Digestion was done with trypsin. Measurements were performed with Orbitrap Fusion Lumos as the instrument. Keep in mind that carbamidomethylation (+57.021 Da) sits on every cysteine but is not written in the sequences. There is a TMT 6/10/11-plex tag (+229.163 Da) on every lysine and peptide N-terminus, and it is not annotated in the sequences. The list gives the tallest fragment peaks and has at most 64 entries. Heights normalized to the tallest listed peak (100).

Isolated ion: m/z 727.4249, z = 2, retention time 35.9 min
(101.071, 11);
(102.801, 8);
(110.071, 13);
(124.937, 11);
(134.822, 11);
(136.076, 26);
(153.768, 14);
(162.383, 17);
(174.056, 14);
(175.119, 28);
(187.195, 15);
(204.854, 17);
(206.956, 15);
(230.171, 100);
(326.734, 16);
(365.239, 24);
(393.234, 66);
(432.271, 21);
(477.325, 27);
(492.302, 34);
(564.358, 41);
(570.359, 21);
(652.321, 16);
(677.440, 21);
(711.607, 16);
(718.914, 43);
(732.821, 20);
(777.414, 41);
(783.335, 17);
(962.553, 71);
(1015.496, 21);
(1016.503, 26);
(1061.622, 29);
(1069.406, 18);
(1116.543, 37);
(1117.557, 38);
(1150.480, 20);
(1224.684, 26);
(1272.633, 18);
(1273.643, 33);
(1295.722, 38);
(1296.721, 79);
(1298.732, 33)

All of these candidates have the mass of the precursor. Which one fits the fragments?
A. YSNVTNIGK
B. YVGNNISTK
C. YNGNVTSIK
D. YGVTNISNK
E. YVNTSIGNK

B, which is YVGNNISTK.

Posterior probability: 99%
Fragment assignments: Imm-Y 136.076, intact tag 230.171, a1 365.239, b1 393.234, y2 477.325, b2 492.302, y3 564.358, y4 677.440, precursor-17^2+ 718.914, b5 777.414, y7 962.553, y8 1061.622